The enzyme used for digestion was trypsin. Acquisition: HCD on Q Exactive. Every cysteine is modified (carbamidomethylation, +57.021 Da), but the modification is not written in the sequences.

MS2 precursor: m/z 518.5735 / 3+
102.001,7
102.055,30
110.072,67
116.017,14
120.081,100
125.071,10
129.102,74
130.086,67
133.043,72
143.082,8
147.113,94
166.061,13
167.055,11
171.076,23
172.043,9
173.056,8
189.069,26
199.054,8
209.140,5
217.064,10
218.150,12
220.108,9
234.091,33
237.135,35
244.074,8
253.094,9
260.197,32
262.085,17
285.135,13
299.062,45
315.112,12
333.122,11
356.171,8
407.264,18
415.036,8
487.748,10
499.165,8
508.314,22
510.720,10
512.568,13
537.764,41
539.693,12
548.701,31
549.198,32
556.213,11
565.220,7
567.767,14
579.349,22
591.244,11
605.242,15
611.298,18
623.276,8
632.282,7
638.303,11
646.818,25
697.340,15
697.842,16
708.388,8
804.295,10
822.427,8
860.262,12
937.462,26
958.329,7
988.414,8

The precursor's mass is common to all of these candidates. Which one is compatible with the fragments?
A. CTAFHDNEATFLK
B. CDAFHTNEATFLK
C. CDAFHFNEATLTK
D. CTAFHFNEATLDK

CTAFHDNEATFLK, listed as A.

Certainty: confident
Identified fragments: 102.055 = imm. E, 110.072 = imm. H, 120.081 = imm. F, 129.102 = y1-H2O, 130.086 = y1-NH3, 133.043 = a1, 147.113 = y1, 234.091 = a2, 244.074 = b2-H2O, 253.094 = internal HD, 260.197 = y2, 262.085 = b2, 285.135 = internal FH, 315.112 = b3-H2O, 333.122 = b3, 356.171 = internal AFH, 407.264 = y3, 508.314 = y4, 512.568 = precursor-H2O+++, 537.764 = y9++, 565.220 = b10-H2O++, 579.349 = y5, 611.298 = y10++, 638.303 = y11-NH3++, 646.818 = y11++, 697.340 = y12++, 697.842 = y12++ iso1, 708.388 = y6, 822.427 = y7, 937.462 = y8, 958.329 = b8-NH3